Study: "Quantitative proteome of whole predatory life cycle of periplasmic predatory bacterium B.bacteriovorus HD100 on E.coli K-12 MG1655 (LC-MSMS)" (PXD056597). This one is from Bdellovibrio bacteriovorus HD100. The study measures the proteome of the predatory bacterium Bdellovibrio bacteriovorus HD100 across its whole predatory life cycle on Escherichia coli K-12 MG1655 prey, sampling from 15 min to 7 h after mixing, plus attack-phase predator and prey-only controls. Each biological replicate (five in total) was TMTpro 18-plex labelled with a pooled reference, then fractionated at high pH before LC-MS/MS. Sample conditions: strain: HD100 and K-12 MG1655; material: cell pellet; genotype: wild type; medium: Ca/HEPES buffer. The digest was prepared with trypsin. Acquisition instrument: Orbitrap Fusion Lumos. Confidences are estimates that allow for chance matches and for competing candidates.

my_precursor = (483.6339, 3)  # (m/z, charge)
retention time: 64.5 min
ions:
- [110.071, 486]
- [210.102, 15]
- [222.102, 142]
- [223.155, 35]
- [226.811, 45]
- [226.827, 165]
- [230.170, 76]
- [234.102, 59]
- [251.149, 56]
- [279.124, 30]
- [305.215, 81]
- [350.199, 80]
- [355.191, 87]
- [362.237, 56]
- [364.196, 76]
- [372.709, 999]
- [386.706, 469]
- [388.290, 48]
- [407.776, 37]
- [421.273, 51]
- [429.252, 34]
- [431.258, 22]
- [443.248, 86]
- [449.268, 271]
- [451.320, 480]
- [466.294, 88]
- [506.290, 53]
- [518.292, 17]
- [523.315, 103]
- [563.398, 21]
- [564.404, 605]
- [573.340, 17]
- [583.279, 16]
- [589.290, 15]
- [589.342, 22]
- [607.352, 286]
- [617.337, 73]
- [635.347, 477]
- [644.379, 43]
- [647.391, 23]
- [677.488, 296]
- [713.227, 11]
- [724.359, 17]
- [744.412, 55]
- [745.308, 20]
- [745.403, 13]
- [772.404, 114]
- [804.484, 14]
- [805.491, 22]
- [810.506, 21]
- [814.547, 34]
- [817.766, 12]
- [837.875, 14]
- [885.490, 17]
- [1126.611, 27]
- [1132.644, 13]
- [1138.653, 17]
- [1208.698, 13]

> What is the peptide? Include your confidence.
(tmtpro)-GSWHLLK(tmtpro)
Reliability: 99%

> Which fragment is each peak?
Imm-H at 110.07, int. HL-CO at 223.16, int. HL at 251.15, whole tag at 305.22, b(1) at 362.24, b(4)++ at 386.71, y(4)++ at 407.78, a(2) at 421.27, b(2)-H2O at 431.26, b(5)++ at 443.25, b(2) at 449.27, y(1) at 451.32, y(2) at 564.40, a(3) at 607.35, b(3)-H2O at 617.34, b(3) at 635.35, y(3) at 677.49, a(4) at 744.41, b(4) at 772.40, y(4) at 814.55, b(5) at 885.49

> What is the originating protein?
cytochrome-c oxidase (fixN, Q6MK05), residues 300 to 306.

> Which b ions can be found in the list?
b1, b2, b3, b4 and b5.

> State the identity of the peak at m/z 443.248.
The ion observed at m/z 443.248 is b(5)++. It represents the first 5 residues (GSWHL), charge 2+.

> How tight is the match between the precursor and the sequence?
Computed m/z 483.6338, giving +0.1 ppm error.